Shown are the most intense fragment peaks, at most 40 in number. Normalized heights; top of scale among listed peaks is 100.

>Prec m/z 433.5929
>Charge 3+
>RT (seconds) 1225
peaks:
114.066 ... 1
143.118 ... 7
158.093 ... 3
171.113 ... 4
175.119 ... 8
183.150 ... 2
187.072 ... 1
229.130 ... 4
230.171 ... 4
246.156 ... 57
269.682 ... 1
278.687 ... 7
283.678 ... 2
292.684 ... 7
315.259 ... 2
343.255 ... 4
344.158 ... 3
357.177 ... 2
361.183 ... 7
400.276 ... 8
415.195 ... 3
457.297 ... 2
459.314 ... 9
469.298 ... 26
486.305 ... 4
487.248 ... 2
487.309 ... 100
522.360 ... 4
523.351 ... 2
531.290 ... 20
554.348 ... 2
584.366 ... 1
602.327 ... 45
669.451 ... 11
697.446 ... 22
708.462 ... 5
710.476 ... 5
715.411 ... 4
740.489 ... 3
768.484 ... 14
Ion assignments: 175.12 -> y1+ +R, 246.16 -> y2+ +A, 361.18 -> y3+ +D, 531.29 -> y5+ +VA, 602.33 -> y6+ +A, 715.41 -> y7+ +I, 343.26 -> b1+ +[TMT6plex]-L, 400.28 -> b2+ +G, 487.31 -> b3+ +S, 584.37 -> b4+ +P, 697.45 -> b5+ +I, 768.48 -> b6+ +A, 158.09 -> y1-NH3+, 229.13 -> y2-NH3+, 344.16 -> y3-NH3+, 415.20 -> y4-NH3+, 469.30 -> b3-H2O+, 315.26 -> a1+, 459.31 -> a3+, 669.45 -> a5+, 740.49 -> a6+, 143.12 -> internal AV-CO, 171.11 -> internal AV, 187.07 -> internal AD, 357.18 -> internal AVAD, 230.17 -> tag ion
Call: [TMT6plex]-LGSPIAVADAR - firm
Molecular formula: C54[13C]4H100N15[15N]O17
Precursor mass error: +0.9 ppm
Matched intensity: 89%
Backbone bonds with an ion: 9 of 10
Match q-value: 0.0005
Measured neutral mass: 1297.757 Da
Order not shown by the fragments: V7-A8

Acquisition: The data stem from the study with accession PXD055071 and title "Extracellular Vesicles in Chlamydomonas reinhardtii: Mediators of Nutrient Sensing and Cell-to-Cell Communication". In terms of species, the sample is from Chlamydomonas reinhardtii. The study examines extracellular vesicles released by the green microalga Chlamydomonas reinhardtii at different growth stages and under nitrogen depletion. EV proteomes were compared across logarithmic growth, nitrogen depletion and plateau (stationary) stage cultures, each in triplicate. Recorded for this sample: material: extracellular vesicles from culture medium. Digested with trypsin. The spectra come from Orbitrap Fusion, and fragmentation was by HCD.